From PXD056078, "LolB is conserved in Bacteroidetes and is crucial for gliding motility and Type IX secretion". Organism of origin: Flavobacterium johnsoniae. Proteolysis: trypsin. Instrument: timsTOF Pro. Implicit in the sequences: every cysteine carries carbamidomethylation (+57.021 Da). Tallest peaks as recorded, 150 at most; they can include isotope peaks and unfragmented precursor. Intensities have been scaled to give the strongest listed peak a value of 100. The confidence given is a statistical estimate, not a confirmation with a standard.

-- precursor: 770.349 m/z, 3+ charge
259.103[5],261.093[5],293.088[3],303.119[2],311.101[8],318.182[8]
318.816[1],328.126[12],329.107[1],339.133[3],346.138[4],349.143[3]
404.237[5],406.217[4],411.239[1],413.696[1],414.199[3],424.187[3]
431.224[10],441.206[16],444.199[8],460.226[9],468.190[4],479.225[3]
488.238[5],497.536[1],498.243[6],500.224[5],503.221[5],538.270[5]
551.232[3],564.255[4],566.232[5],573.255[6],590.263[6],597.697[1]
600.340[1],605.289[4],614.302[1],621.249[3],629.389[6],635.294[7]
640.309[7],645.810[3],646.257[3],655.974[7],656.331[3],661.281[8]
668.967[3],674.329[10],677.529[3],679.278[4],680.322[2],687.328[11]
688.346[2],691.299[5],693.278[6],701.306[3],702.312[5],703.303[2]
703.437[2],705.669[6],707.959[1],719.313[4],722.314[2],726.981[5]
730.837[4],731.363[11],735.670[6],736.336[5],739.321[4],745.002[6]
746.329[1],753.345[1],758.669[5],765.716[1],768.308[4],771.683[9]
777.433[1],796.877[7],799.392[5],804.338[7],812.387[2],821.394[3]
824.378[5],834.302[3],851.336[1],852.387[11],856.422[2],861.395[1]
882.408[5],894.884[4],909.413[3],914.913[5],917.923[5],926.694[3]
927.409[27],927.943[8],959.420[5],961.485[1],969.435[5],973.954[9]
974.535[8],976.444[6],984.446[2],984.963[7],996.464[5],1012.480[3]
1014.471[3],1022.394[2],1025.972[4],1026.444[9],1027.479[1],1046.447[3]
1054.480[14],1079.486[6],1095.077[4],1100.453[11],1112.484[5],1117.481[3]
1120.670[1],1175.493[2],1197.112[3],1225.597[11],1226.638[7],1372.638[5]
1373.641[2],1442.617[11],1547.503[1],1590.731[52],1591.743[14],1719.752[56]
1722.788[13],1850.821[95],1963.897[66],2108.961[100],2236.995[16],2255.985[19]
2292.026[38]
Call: SNGSIMEMSFNVNSHQEVNGK (confidence 99%)
Elemental formula: C94H149N29O35S2; Calculated monoisotopic mass: 2308.0212 Da; Explained intensity: 36%; Backbone bonds with an ion: 10 of 20; Source protein: Lipoprotein (SAMN05444388_105166, A0A1M5NY67); Protein's organism: Flavobacterium johnsoniae; Order not fixed by the main ion series: S1-N2, M8-S9, N11-V12, N13-V18, N19-K21
Fragment assignments:
y3: 318.18
y9: 1012.48
y11: 1225.60
y12: 1372.64
y14: 1590.73
y15: 1719.75
y16: 1850.82
y17: 1963.90
y18^2: 1025.97
y19^2: 1054.48
b3: 259.10
b4: 346.14
b6: 590.26
b7: 719.31
y6-H2O: 656.33
y17-NH3^2: 973.95
b4-H2O: 328.13
b4-NH3: 329.11
b5-H2O: 441.21
b7-H2O: 701.31
y12 iso1: 1373.64
y14 iso1: 1591.74